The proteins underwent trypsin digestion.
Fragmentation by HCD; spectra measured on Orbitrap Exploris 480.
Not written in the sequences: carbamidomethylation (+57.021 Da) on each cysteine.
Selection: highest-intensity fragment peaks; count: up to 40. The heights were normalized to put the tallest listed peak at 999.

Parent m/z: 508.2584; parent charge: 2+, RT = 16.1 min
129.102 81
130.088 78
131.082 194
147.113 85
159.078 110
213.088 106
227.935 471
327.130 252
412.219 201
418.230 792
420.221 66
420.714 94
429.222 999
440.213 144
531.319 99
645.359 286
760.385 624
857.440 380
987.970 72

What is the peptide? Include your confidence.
{"ASPDNLPSSK": "99%"}

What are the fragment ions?
y1-H2O at 129.102, y1-NH3 at 130.088, a2 at 131.082, y1 at 147.113, b2 at 159.078, int. PD at 213.088, int. PDN at 327.130, int. NLPS at 412.219, y4 at 418.230, y8-H2O++ at 420.221, y8-NH3++ at 420.714, y8++ at 429.222, int. PDNL at 440.213, y5 at 531.319, y6 at 645.359, y7 at 760.385, y8 at 857.440

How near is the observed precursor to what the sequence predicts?
m/z calculated: 508.2564. Resulting error: +4.0 ppm.

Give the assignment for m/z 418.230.
Ion: y4. m/z: 418.230. Corresponds to the last 4 residues (PSSK), charge 1+.